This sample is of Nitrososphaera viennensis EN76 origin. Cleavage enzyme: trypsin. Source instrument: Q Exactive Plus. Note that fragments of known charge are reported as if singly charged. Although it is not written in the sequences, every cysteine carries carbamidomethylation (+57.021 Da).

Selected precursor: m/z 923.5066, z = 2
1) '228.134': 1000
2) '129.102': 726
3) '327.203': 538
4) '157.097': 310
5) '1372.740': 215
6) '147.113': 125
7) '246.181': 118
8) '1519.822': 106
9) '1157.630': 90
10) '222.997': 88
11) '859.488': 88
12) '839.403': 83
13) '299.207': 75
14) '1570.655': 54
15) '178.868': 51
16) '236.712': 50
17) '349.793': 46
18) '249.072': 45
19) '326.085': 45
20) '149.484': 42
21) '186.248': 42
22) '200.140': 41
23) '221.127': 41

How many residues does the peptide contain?
Peptide length = 16 residues.

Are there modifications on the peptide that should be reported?
Yes. What should be reported: carbamylation on the N-terminus.

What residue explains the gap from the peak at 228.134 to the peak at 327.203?
Subtraction gives 99.069, which matches the residue mass of valine (V) (99.068).

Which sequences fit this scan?
[Carbamyl]-LAVFSQNAIEQLKDVK
Probability: 0.90
Alternative assignments: -

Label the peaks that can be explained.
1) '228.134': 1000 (b2+)
2) '129.102': 726 (a1+)
3) '327.203': 538 (b3+)
4) '157.097': 310 (b1+)
5) '1372.740': 215 (y12+)
6) '147.113': 125 (y1+)
7) '246.181': 118 (y2+)
8) '1519.822': 106 (y13+)
9) '1157.630': 90 (?)
10) '222.997': 88 (?)
11) '859.488': 88 (y7+)
12) '839.403': 83 (?)
13) '299.207': 75 (a3+)
14) '1570.655': 54 (?)
15) '178.868': 51 (?)
16) '236.712': 50 (?)
17) '349.793': 46 (?)
18) '249.072': 45 (?)
19) '326.085': 45 (?)
20) '149.484': 42 (?)
21) '186.248': 42 (?)
22) '200.140': 41 (a2+)
23) '221.127': 41 (?)

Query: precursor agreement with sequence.
Error in ppm: -0.5 (calculated m/z 923.5071).

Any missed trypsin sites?
1: after K13.

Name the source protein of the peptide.
50S ribosomal protein L4p (rpl4p, A0A060HNB3), residues 247 to 262.